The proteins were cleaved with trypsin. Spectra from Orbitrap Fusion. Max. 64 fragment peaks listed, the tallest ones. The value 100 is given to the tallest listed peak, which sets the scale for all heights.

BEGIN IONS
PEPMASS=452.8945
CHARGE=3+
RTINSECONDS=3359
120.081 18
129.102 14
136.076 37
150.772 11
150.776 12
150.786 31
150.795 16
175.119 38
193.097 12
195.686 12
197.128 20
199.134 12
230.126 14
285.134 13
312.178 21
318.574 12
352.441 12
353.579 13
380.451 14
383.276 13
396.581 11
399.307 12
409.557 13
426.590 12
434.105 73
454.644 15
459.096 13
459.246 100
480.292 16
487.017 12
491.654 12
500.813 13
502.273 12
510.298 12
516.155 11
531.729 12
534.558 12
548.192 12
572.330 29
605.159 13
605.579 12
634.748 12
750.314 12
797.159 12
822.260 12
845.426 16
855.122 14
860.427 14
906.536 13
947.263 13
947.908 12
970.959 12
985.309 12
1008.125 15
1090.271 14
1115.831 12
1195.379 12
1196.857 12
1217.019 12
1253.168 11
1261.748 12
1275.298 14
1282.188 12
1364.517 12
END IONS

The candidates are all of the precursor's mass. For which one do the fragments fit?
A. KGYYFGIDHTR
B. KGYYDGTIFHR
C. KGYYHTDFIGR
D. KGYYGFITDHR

Candidate B.

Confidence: 99%
Peak identities: 120.081 imm(F) | 136.076 imm(Y) | 175.119 y1 | 230.126 y3++ | 312.178 y2 | 459.246 y3 | 572.330 y4 | 845.426 y7